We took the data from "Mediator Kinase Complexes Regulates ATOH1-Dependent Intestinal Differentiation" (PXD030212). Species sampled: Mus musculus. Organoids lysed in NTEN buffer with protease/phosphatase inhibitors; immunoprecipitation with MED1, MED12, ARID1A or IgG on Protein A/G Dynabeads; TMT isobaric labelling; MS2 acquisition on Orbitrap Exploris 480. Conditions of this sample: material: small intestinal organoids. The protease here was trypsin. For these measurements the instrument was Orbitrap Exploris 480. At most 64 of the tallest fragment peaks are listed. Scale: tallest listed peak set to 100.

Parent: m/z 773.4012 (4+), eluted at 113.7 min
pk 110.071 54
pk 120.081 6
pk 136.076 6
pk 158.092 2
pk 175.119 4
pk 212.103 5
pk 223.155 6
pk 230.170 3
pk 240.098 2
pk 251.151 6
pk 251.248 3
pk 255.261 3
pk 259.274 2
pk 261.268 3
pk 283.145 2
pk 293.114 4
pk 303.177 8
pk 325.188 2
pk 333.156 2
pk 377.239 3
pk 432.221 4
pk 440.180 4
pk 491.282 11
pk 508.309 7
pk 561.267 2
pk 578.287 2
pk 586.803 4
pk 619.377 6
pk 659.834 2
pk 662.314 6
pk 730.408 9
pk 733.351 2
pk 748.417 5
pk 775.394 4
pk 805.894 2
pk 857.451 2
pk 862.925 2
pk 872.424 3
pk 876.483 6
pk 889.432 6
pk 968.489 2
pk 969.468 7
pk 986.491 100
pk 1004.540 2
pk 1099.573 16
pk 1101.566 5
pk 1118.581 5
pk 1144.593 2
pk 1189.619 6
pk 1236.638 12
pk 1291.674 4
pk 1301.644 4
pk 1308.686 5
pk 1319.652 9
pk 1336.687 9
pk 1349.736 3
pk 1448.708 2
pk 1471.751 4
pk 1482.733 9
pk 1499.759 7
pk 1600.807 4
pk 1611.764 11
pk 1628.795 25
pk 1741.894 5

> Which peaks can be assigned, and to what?
175.119 is y1 +R | 303.177 is y2 +Q | 432.221 is y3 +E | 561.267 is y4 +E | 662.314 is y5 +T | 775.394 is y6 +L | 889.432 is y7 +N | 986.491 is y8 +P | 1099.573 is y9 +L | 1236.638 is y10 +H | 1349.736 is y11 +L | 619.377 is b3 +FNK[+229.1629] | 748.417 is b4 +E | 876.483 is b5 +Q | 1004.540 is b6 +Q | 1118.581 is b7 +N | 1189.619 is b8 +A | 1336.687 is b9 +F | 1499.759 is b10 +Y | 1628.795 is b11 +E | 1741.894 is b12 +I | 1101.566 is b16²⁺ | 158.092 is y1-NH3 | 872.424 is y7-NH3 | 968.489 is y8-H2O | 969.468 is y8-NH3 | 730.408 is b4-H2O | 586.803 is b8-NH3²⁺ | 1319.652 is b9-NH3 | 659.834 is b9-H2O²⁺ | 1482.733 is b10-NH3 | 1611.764 is b11-NH3 | 805.894 is b11-H2O²⁺ | 862.925 is b12-NH3²⁺ | 1308.686 is a9 | 1471.751 is a10 | 1600.807 is a11 | 212.103 is int PN | 223.155 is int LH-CO | 251.151 is int LH | 293.114 is int YE | 325.188 is int LPN | 333.156 is int NAF | 440.180 is int FYE | 110.071 is immonium H | 120.081 is immonium F | 136.076 is immonium Y | 230.170 is cleaved tag

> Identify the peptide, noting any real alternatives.
#1 FNK[+229.1629]EQQNAFYEILHLPNLTEEQR | near certain, 99%

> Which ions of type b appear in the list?
b3, b4, b5, b6, b7, b8, b9, b10, b11, b12 and b16.

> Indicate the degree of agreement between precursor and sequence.
theoretical_mz=773.4016; error=-0.5 ppm.

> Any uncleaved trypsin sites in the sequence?
Yes; the enzyme missed 1, after K3.